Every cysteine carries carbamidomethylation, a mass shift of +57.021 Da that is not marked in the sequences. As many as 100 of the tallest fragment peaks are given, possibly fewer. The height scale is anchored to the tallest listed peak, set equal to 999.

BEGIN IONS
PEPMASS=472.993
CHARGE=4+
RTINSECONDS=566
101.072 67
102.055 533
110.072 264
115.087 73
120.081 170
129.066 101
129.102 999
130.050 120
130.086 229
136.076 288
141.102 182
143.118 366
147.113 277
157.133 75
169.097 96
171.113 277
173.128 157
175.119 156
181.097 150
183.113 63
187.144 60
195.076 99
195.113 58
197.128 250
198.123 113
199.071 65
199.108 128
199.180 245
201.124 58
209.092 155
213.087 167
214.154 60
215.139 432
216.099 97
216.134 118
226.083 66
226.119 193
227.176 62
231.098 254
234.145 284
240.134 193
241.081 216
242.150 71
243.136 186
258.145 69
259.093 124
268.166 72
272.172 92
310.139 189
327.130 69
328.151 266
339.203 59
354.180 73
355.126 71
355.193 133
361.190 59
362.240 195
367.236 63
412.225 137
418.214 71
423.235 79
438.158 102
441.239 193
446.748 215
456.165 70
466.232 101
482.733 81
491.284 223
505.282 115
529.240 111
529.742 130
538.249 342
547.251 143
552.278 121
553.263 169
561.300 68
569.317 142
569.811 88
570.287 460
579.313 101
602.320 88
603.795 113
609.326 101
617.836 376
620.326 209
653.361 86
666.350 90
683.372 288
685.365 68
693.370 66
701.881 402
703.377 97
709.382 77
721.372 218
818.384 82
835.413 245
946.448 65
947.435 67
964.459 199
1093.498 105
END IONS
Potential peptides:
- NKPTELLEENTEEKSK - confident
Molecular formula: C79H133N21O32; Intensity explained: 42%; Bond coverage: 11 of 15; Source protein: Golgin subfamily A member 4 (GOLGA4, Q13439); Position in protein: 1894-1909; Organism: Homo sapiens; Stretches of unproven order: N1-E5
Peak assignments: 102.055 = immonium E, 129.102 = y1-H2O, 130.086 = y1-NH3, 147.113 = y1, 216.134 = y2-H2O, 226.119 = b2-NH3, 234.145 = y2, 310.139 = int PTE-H2O, 328.151 = int PTE, 361.190 = y6^2, 362.240 = y3, 418.214 = y7^2, 423.235 = b4-H2O, 482.733 = y8^2, 491.284 = y4, 538.249 = y9-H2O^2, 547.251 = y9^2, 552.278 = b5-H2O, 553.263 = b5-NH3, 570.287 = b5, 602.320 = y5-H2O, 603.795 = y10^2, 620.326 = y5, 666.350 = b6-NH3, 683.372 = b6, 721.372 = y6, 818.384 = y7-NH3, 835.413 = y7, 946.448 = y8-H2O, 947.435 = y8-NH3, 964.459 = y8, 1093.498 = y9

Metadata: The analysed material came from Homo sapiens. The sample: strain: ZR-75-1; material: cultured breast cancer cells; health: breast carcinoma cell line; method: label-free LC-MS/MS, Q Exactive. Protease: trypsin. Fragmented using HCD.